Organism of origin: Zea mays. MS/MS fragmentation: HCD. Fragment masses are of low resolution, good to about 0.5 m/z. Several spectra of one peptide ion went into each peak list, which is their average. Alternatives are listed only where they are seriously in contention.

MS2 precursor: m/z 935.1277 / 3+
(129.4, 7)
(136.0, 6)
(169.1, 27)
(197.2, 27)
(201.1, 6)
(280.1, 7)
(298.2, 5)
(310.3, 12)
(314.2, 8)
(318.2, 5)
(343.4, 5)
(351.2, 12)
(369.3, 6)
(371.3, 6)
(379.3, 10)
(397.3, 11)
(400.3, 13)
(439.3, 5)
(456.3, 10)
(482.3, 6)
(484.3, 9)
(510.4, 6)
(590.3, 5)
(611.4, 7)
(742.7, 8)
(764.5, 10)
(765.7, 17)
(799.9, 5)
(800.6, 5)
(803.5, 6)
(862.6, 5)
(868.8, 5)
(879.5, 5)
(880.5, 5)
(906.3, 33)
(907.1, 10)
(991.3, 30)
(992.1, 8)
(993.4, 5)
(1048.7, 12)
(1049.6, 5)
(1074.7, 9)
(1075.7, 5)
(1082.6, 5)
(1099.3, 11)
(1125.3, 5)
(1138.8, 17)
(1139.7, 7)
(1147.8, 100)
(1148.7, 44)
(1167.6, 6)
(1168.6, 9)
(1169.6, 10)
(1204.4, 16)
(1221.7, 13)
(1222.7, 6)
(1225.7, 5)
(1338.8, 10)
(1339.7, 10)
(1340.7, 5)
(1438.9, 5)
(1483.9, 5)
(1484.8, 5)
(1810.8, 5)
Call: EAPVLPTDGLPDDFDWRDHGAVGPVK, confident
Chemical formula: C126H187N33O40 | Intensity explained: 57% | Protein's organism: Zea mays | Residues whose order the peaks leave open: E1-A2, P11-D12, F14-D15, W16-R17, G20-V22, P24-K26
What each peak is: b2 = 201.1, b3-H2O = 280.1, b3 = 298.2, y7(2+) = 314.2, y3 = 343.4, a4 = 369.3, b4-H2O = 379.3, b4 = 397.3, y4 = 400.3, b5 = 510.4, y11(2+) = 611.4, y13(2+) = 742.7, y8 = 764.5, y21(3+) = 765.7, y14(2+) = 799.9, y22(3+) = 803.5, y24(3+) = 868.8, y9 = 879.5, b9 = 880.5, y16(2+) = 906.3, y18(2+) = 991.3, b10 = 993.4, y19(2+) = 1048.7, y20(2+) = 1099.3, y21-H2O(2+) = 1138.8, y21(2+) = 1147.8, y22(2+) = 1204.4, y11 = 1221.7, y11 M+1 = 1222.7, y13 = 1483.9, y13 M+1 = 1484.8, y16 = 1810.8